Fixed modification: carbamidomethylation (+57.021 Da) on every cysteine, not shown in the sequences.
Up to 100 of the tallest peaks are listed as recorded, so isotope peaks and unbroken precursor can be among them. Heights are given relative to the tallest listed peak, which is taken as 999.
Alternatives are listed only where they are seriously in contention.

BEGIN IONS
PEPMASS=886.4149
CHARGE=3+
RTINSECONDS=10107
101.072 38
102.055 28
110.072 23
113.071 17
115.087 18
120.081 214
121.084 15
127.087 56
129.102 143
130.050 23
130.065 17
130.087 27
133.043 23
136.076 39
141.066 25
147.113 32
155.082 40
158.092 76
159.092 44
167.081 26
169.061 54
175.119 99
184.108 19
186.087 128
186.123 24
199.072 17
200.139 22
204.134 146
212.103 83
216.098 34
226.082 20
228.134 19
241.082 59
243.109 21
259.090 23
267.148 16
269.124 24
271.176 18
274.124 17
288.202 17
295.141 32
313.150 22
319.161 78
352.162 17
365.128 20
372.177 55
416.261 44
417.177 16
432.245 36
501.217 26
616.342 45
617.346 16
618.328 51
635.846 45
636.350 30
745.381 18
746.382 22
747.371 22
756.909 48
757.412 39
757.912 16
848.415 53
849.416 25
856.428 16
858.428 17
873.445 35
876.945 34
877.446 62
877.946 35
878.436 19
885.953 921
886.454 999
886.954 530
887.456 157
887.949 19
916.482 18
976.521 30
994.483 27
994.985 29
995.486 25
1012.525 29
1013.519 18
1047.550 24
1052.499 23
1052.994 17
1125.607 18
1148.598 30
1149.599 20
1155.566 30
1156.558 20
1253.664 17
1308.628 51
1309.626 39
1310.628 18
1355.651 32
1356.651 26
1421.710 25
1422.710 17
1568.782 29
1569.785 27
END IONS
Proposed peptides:
1. NAGPNTN[Deamidated]GSQFFICTAKTEWLDGK (very strong, 98%)
Calculated monoisotopic mass: 2656.2228 Da
Precursor error: +0.0 ppm
Observed mass: 2656.223 Da
Residues the ladder does not order: N1-A2, P4-N7, G8-Q10, A16-K17
Labelled peaks:
  147.113 y(1)
  204.134 y(2)
  319.161 y(3)
  432.245 y(4)
  618.328 y(5)
  747.371 y(6)
  848.415 y(7)
  1047.550 y(9)
  1148.598 y(10)
  1308.628 y(11)
  1421.710 y(12)
  1568.782 y(13)
  858.428 y(14)^2
  994.483 y(17)^2
  186.087 b(2)
  243.109 b(3)
  129.102 y(1)-H2O
  130.087 y(1)-NH3
  186.123 y(2)-H2O
  169.061 b(2)-NH3
  226.082 b(3)-NH3
  158.092 a(2)
  269.124 GPN internal
  295.141 PNT-H2O internal
  313.150 PNT internal
  417.177 TEW internal
  101.072 imm. Q
  102.055 imm. E
  120.081 imm. F
  133.043 imm. C(cam)
  159.092 imm. W
  121.084 imm. F M+1
  849.416 y(7) M+1
  994.985 y(17)^2 M+1
  995.486 y(17)^2 M+2
  1149.599 y(10) M+1
  1309.626 y(11) M+1
  1310.628 y(11) M+2
  1422.710 y(12) M+1
  1569.785 y(13) M+1

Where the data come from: The biological material was derived from Homo sapiens. Note that fragmentation was by HCD.